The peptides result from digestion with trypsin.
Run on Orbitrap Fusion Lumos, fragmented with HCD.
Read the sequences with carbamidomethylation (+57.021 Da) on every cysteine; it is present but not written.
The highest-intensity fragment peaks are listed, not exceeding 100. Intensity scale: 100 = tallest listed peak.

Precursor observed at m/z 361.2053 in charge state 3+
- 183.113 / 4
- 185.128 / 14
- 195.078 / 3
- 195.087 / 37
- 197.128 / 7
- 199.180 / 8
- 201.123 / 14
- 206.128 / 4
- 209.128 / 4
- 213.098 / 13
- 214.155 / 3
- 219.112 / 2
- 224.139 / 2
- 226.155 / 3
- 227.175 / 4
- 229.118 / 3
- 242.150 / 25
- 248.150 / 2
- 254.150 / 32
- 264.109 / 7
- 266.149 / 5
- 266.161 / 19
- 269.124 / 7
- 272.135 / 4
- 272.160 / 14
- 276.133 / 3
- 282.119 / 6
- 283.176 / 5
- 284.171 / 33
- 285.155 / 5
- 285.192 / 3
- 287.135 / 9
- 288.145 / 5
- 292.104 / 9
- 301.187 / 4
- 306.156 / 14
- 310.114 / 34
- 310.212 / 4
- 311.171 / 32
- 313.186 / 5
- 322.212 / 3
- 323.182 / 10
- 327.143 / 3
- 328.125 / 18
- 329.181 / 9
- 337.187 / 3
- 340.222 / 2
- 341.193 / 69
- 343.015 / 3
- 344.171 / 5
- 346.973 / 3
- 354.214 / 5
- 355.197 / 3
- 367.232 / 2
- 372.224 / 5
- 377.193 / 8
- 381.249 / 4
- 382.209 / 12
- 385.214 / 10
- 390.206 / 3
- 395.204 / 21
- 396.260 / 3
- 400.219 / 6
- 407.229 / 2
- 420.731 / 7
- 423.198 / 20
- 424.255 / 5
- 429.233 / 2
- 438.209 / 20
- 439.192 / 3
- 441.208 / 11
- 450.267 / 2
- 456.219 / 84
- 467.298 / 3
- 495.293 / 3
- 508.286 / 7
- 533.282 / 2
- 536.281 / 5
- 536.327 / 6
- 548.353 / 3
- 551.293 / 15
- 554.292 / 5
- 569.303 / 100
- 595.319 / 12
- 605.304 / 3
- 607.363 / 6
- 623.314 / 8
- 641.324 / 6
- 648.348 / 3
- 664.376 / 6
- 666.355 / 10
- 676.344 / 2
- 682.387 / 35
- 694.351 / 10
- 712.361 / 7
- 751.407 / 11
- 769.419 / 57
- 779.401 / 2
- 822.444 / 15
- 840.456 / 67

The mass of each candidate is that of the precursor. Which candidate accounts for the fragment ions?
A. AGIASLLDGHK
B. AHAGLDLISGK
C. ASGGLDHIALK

Final answer: A, AGIASLLDGHK.

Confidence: 99%
Annotation: [(284.17, "y_2"), (341.19, "y_3"), (456.22, "y_4"), (569.30, "y_5"), (285.16, "y_5++"), (682.39, "y_6"), (769.42, "y_7"), (385.21, "y_7++"), (840.46, "y_8"), (420.73, "y_8++"), (242.15, "b_3"), (313.19, "b_4"), (400.22, "b_5"), (266.16, "y_2-H2O"), (323.18, "y_3-H2O"), (438.21, "y_4-H2O"), (439.19, "y_4-NH3"), (551.29, "y_5-H2O"), (664.38, "y_6-H2O"), (751.41, "y_7-H2O"), (822.44, "y_8-H2O"), (224.14, "b_3-H2O"), (382.21, "b_5-H2O"), (495.29, "b_6-H2O"), (214.16, "a_3"), (285.19, "a_4"), (372.22, "a_5"), (355.20, "precursor-H2O+++"), (183.11, "SL-H2O internal"), (185.13, "IA internal"), (195.09, "GH internal"), (199.18, "LL-CO internal"), (201.12, "SL internal"), (227.18, "LL internal"), (229.12, "LD internal"), (254.15, "IAS-H2O internal"), (272.16, "IAS internal"), (310.11, "DGH internal"), (329.18, "GIAS internal"), (423.20, "LDGH internal"), (429.23, "SLLD internal")]